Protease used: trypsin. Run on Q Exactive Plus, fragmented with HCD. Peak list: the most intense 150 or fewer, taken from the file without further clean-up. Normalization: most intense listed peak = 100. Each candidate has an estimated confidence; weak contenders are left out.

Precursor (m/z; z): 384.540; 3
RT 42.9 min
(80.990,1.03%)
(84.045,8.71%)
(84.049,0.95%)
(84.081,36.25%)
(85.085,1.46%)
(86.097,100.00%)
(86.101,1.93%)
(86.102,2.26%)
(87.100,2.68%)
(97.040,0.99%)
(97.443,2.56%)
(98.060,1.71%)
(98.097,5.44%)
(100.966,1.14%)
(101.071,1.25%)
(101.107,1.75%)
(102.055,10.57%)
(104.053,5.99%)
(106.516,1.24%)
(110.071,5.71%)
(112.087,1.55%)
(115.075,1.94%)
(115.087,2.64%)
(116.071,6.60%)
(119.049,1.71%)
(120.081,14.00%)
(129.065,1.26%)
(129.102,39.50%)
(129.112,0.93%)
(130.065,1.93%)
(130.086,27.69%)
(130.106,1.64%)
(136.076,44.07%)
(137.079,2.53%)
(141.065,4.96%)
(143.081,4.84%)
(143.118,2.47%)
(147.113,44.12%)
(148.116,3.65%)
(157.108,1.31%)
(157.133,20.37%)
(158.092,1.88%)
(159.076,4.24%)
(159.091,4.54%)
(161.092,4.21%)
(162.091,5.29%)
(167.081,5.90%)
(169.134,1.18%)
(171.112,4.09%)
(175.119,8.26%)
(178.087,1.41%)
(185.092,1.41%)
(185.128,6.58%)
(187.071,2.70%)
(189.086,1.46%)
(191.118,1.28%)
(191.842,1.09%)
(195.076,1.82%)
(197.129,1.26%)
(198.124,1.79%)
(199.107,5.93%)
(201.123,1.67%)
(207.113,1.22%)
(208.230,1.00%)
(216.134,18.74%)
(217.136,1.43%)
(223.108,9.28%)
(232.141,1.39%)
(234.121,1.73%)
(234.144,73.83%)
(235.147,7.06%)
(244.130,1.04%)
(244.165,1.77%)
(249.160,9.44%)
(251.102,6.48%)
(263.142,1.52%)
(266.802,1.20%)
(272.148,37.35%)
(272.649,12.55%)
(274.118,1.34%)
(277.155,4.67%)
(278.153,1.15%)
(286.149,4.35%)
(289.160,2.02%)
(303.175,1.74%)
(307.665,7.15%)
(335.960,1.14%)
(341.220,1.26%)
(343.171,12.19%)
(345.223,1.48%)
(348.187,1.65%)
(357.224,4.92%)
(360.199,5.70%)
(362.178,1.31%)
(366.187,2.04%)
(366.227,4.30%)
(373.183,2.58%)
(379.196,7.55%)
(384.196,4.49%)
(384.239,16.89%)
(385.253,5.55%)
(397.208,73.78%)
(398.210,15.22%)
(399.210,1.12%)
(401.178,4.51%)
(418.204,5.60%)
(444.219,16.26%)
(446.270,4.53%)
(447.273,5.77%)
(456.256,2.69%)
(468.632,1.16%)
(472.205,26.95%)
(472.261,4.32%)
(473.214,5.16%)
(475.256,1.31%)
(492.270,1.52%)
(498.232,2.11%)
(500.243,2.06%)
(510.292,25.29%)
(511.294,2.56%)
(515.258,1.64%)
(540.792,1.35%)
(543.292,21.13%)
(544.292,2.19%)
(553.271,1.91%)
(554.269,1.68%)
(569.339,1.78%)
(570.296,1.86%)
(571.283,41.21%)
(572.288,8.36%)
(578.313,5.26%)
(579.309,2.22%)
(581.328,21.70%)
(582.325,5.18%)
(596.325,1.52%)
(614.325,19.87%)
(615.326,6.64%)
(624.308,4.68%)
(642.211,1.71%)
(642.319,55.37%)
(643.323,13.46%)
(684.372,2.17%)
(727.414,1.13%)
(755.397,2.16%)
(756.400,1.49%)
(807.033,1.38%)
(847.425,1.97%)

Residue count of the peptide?
10 amino acid residues.

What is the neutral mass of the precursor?
The expression (m/z − 1.00728) × 3 evaluates to 1150.598 Da.

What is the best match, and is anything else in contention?
* ADREVAIYSK (confidence 0.99)

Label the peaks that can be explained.
84.045: imm(E-H2O); 84.081: imm(K-NH3); 85.085: imm(K-NH3) isotope; 86.097: imm(L/I); 87.100: imm(L/I) isotope; 101.107: imm(K); 102.055: imm(E); 112.087: imm(R-NH3); 129.102: y1-H2O; 129.112: imm(R); 130.086: y1-NH3; 136.076: imm(Y); 137.079: imm(Y) isotope; 143.118: VA-CO internal; 147.113: y1; 148.116: y1 isotope; 157.133: AI-CO internal; 159.076: a2; 171.112: VA internal; 185.128: AI internal; 187.071: b2; 199.107: y3^2+; 216.134: y2-H2O; 217.136: y2-H2O isotope; 223.108: YS-CO internal; 234.144: y2; 235.147: y2 isotope; 249.160: IY-CO internal; 251.102: YS internal; 277.155: IY internal; 286.149: RE internal; 343.171: b3; 379.196: y3-H2O; 397.208: y3; 398.210: y3 isotope; 399.210: y3 2nd isotope; 401.178: DRE internal; 456.256: REVA internal; 500.243: DREV internal; 510.292: y4; 511.294: y4 isotope; 540.792: y9^2+; 543.292: a5; 544.292: a5 isotope; 553.271: b5-H2O; 571.283: b5; 572.288: b5 isotope; 581.328: y5; 614.325: a6; 615.326: a6 isotope; 624.308: b6-H2O; 642.319: b6; 643.323: b6 isotope; 755.397: b7; 756.400: b7 isotope

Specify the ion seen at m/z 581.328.
What appears at m/z 581.328 is y5, namely the last 5 residues (AIYSK), charge 1+.